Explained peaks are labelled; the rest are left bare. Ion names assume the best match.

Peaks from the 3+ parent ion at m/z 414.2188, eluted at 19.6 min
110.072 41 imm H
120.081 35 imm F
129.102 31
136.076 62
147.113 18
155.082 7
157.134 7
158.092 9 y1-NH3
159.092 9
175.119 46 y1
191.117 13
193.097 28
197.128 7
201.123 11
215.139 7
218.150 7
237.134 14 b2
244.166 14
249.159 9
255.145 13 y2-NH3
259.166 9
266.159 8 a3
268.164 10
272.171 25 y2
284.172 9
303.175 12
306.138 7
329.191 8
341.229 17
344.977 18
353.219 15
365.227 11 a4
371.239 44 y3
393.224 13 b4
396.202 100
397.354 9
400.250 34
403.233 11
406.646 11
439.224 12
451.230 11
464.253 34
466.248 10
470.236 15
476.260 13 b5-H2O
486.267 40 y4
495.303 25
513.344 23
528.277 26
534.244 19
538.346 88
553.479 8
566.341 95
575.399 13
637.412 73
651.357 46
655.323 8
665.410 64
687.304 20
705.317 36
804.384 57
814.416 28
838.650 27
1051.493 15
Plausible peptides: {"HVGVTNFDVPR": "99%"}
Modifications: none
Elemental formula: C55H85N17O16
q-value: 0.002
Protein match: NADP-dependent oxidoreductase domain-containing protein (CHLRE_16g684750v5, A0A2K3CUT8)
Species: Chlamydomonas reinhardtii
Neutral mass: 1239.635 Da
Stretches of unproven order: H1-V2, G3-V4, T5-F7
Apparently also in the isolation window: ALRPGAVILM(ox)GK, charge 3, m/z 414.59; its peaks: y1 147.113, b3 341.229, y4 464.253, b5 495.303, b6 566.341, b7 665.410

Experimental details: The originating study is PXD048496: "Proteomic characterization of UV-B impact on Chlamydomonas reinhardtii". Sample species: Chlamydomonas reinhardtii. The sample: material: cells, membrane-enriched pellet; treatment: UV-B; time: 16 h; medium: High Salt Medium. Enzymatic digestion was performed using trypsin. What were the spectra measured on? Q Exactive HF.